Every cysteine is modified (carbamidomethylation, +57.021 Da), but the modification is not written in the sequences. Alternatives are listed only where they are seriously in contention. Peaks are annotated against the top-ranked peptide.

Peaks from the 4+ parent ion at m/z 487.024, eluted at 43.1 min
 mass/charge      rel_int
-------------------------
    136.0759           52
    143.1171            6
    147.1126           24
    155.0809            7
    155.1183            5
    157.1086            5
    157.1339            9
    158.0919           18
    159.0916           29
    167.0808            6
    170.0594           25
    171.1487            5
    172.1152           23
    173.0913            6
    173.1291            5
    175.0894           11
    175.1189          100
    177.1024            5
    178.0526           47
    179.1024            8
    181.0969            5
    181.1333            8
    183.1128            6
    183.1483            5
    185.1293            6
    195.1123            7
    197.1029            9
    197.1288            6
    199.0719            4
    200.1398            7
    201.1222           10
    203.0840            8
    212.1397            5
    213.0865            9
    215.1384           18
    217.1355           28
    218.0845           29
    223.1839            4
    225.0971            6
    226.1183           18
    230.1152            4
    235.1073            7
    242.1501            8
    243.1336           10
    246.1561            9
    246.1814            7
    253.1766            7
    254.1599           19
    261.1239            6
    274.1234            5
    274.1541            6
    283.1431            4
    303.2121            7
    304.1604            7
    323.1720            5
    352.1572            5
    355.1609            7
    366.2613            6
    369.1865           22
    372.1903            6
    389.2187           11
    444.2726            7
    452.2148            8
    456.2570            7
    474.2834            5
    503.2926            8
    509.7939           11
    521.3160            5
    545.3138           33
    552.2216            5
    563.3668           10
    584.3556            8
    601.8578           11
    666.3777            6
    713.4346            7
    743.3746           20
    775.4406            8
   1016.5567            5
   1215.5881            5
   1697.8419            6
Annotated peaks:
175.1189 y1 +R
444.2726 y8++
509.7939 y9++ +M
545.3138 y10++ +A
601.8578 y11++ +I
666.3777 y12++ +E
389.2187 b3 +KYP
195.1123 b3++
743.3746 b6 +PQE
372.1903 b6++
157.1086 y1-H2O
158.0919 y1-NH3
274.1541 b2-H2O
274.1234 internal-AMA
323.1720 internal-PPQ
355.1609 internal-PQE
452.2148 internal-PPQE
136.0759 Y immonium
Possible peptides: {"KYPPQEIAMATVTALRR": "probable, 90%"}
PTMs: none
Matched intensity: 34%
Bonds covered: 7 of 16
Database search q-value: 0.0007
Residues the ladder does not order: K1-P3, P4-Q5, A10-R16

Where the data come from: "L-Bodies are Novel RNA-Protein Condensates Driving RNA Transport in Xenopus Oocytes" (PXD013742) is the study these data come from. The sample was sourced from Xenopus laevis. Experimental condition: material: oocyte lysate, cross-linked, size-exclusion void-volume fractions; time: stage II oocyte. The protease here was trypsin. Measurements were performed with Q Exactive as the instrument.